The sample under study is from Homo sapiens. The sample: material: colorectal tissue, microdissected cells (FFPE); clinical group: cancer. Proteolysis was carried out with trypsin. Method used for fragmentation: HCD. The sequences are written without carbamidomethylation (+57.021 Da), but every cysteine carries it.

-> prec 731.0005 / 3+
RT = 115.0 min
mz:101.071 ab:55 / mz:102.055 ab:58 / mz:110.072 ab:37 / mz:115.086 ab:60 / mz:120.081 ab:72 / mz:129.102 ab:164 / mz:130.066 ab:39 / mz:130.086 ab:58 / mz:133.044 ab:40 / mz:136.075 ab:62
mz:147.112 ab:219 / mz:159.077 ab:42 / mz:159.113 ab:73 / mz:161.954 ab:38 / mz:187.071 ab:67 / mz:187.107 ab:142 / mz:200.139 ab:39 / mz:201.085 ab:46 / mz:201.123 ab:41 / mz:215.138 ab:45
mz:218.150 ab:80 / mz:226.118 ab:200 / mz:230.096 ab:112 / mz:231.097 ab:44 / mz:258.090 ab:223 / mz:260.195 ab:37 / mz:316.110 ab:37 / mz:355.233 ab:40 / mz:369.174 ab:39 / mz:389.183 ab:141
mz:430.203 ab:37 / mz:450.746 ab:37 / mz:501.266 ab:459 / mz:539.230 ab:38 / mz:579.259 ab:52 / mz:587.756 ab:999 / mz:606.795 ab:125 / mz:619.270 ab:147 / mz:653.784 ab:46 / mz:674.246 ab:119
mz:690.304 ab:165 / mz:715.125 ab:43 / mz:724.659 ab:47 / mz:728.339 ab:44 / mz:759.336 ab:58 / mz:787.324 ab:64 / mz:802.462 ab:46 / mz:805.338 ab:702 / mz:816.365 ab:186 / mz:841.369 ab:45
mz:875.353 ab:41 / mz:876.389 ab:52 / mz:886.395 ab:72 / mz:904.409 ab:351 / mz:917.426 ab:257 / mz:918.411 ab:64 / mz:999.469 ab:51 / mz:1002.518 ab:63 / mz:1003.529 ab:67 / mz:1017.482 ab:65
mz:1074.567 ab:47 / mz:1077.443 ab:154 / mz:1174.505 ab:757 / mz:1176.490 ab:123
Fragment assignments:
mz,ion
101.071,immonium Q
102.055,immonium E
129.102,y1-H2O
130.086,y1-NH3
133.044,immonium C(cam)
136.075,immonium Y
147.112,y1
159.077,internal TG
187.071,internal AD
200.139,y2-H2O
201.085,internal EA
201.123,y2-NH3
218.150,y2
226.118,b2
230.096,internal PC-CO
231.097,internal TE
258.090,internal PC
389.183,b3
501.266,y5
539.230,y10++
587.756,y11++
619.270,b5
674.246,internal PCTGEE
690.304,b6
787.324,b7-H2O
805.338,b7
816.365,y8
886.395,b8-H2O
904.409,b8
917.426,y9
999.469,b9-H2O
1017.482,b9
1077.443,y10
1174.505,y11
Sequence: PQYTEADVIPCTGEEPGEAK [99%]
Calculated mass: 2189.9787 Da
Precursor mass error: +0.5 ppm
Share of listed intensity explained: 79%
Bonds covered: 13 of 19
Protein match: E3 ubiquitin-protein ligase RNF220 (RNF220, Q5VTB9)
Residues: 407-426
Taxon: Homo sapiens
Measured neutral mass: 2189.980 Da
Order not fixed by the main ion series: P1-Q2, T4-E5, G13-E15, P16-E18